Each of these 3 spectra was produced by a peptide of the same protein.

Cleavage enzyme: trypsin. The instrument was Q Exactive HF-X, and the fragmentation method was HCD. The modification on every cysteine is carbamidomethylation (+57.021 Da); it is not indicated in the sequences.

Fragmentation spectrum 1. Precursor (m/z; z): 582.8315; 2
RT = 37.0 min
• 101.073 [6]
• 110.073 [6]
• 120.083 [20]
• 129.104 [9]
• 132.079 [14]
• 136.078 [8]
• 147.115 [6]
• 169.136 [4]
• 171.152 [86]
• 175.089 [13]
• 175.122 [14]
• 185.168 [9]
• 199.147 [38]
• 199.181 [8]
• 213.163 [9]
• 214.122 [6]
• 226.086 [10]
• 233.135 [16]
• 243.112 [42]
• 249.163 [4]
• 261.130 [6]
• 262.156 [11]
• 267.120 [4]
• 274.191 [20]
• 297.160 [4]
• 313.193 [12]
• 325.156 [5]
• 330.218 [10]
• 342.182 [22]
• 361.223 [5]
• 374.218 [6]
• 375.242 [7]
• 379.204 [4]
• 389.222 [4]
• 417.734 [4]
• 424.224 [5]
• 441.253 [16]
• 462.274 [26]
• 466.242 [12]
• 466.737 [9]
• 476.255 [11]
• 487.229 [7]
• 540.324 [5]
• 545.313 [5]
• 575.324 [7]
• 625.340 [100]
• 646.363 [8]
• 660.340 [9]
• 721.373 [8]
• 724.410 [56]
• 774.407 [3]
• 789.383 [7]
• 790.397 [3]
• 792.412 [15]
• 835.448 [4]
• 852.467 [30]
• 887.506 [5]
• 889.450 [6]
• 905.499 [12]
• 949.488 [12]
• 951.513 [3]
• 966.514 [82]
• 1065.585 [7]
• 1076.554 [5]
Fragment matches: 175.122 (y1 +R), 262.156 (y2 +S), 375.242 (y3 +I), 462.274 (y4 +S), 625.340 (y5 +Y), 724.410 (y6 +V), 852.467 (y7 +Q), 966.514 (y8 +N), 1065.585 (y9 +V), 199.147 (b2 +VV), 313.193 (b3 +N), 441.253 (b4 +Q), 540.324 (b5 +V), 835.448 (y7-NH3), 417.734 (y7-H2O++), 949.488 (y8-NH3), 424.224 (b4-NH3), 171.152 (a2), 214.122 (int(VN)), 243.112 (int(NQ)), 342.182 (int(VNQ)), 101.073 (imm(Q)), 136.078 (imm(Y))
Putative peptide: VVNQVYSISR
Chance of being right: 99%
Likely also present: M(ox)IIAGASAYPR/2 at m/z 583.31, with 261.130 (b2), 374.218 (b3), 721.373 (y7), 792.412 (y8), 905.499 (y9)

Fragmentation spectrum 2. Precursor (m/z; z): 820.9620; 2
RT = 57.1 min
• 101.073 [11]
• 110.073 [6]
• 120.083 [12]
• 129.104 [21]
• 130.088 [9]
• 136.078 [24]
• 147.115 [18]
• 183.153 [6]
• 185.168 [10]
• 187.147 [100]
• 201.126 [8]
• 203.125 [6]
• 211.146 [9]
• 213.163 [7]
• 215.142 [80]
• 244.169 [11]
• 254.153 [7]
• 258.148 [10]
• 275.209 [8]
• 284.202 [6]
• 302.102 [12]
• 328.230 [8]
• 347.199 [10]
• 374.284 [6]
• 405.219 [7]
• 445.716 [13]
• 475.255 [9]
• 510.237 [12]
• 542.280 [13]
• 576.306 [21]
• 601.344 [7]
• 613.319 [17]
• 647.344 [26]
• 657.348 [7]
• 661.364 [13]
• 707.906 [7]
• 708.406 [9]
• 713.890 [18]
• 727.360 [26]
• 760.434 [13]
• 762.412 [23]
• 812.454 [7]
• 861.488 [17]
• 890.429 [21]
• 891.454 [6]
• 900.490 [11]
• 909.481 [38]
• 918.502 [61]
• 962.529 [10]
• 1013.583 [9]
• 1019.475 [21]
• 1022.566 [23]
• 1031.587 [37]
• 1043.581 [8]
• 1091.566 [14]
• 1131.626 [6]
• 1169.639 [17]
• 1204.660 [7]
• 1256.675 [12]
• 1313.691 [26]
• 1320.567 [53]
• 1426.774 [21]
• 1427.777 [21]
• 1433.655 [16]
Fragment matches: 147.115 (y1 +K), 275.209 (y2 +K), 374.284 (y3 +V), 661.364 (y6 +GDD), 762.412 (y7 +T), 909.481 (y8 +F), 1022.566 (y9 +L), 1169.639 (y10 +F), 1256.675 (y11 +S), 1313.691 (y12 +G), 657.348 (y12++), 1426.774 (y13 +L), 713.890 (y13++), 215.142 (b2 +TI), 328.230 (b3 +L), 129.104 (y1-H2O), 130.088 (y1-NH3), 601.344 (b6-H2O), 861.488 (b8-H2O), 187.147 (a2), 812.454 (p-NH3++), 258.148 (int(LGS)), 284.202 (int(ILG)), 405.219 (int(LGSF)), 120.083 (imm(F)), 1427.777 (y13 13C)
Putative peptide: TILGSFLFTGDDVKK
Chance of being right: 99%

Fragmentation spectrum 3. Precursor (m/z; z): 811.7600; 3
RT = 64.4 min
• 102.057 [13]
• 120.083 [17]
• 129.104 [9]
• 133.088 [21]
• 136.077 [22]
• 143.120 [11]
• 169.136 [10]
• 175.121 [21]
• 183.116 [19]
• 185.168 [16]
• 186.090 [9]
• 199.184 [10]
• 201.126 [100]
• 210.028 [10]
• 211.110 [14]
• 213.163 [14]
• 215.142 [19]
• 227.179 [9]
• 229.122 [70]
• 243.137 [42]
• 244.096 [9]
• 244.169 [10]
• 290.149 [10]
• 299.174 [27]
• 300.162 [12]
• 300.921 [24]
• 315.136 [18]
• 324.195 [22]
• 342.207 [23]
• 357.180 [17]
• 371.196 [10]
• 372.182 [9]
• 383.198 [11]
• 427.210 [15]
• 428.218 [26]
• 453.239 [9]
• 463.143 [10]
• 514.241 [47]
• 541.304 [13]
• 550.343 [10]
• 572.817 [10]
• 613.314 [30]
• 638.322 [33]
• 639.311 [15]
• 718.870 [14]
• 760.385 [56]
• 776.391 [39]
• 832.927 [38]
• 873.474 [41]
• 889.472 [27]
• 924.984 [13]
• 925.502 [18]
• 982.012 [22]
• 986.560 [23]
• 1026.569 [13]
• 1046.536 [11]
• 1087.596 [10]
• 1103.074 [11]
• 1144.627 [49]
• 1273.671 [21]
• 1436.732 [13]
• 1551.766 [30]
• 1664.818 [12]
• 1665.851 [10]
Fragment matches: 175.121 (y1 +R), 290.149 (y2 +D), 427.210 (y3 +H), 514.241 (y4 +S), 613.314 (y5 +V), 760.385 (y6 +F), 873.474 (y7 +L), 986.560 (y8 +L), 1087.596 (y9 +T), 1144.627 (y10 +G), 572.817 (y10++), 1273.671 (y11 +E), 1436.732 (y12 +Y), 718.870 (y12++), 1551.766 (y13 +D), 776.391 (y13++), 832.927 (y14++ +I), 889.472 (y15++ +L), 924.984 (y16++ +A), 982.012 (y17++ +N), 1046.536 (y18++ +E), 1103.074 (y19++ +L), 229.122 (b2 +EV), 342.207 (b3 +L), 372.182 (y6-NH3++), 211.110 (b2-H2O), 324.195 (b3-H2O), 453.239 (b4-H2O), 638.322 (b6-H2O), 639.311 (b6-NH3), 102.057 (a1), 201.126 (a2), 185.168 (int(VL-CO)), 186.090 (int(NA)), 199.184 (int(LI-CO)), 213.163 (int(VL)), 215.142 (int(TL)), 227.179 (int(LI)), 243.137 (int(LE)), 244.096 (int(EN)), 299.174 (int(NAL)), 315.136 (int(ENA)), 357.180 (int(LEN)), 428.218 (int(LENA)), 120.083 (imm(F)), 136.077 (imm(Y))
Putative peptide: EVLENALIDYEGTLLFVSHDR
Chance of being right: 99%

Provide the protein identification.
ABC transporter ATP-binding protein (CNY62_02695, A0A1D2L7Y9, Brochothrix thermosphacta).

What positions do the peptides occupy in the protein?
VVNQVYSISR (229-238), TILGSFLFTGDDVKK (429-443), EVLENALIDYEGTLLFVSHDR (484-504).

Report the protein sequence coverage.
Of 642 residues, they cover 46 (7%).